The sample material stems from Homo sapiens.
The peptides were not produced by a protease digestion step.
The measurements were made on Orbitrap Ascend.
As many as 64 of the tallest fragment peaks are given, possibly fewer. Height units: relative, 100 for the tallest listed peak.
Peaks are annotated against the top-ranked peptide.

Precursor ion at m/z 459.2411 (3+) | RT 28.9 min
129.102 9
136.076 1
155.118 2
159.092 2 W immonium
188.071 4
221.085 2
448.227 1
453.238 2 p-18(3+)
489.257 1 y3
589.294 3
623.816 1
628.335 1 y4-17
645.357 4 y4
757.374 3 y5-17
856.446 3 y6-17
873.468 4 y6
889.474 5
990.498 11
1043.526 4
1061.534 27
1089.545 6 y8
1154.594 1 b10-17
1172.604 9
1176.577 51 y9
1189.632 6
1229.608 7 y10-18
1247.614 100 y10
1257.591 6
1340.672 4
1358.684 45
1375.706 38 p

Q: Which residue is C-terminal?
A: Tryptophan, i.e. W.

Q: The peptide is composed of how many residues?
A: It has 11 residues.

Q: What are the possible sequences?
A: KASSEVERQRW - confident

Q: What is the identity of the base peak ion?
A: That's y10 at m/z 1247.614, in other words the last 10 residues (ASSEVERQRW), charge 1+.

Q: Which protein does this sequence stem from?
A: Oxysterol-binding protein 1 (OSBP, P22059), residues 162 to 172.

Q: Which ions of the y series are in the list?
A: y3, y4, y6, y8, y9 and y10.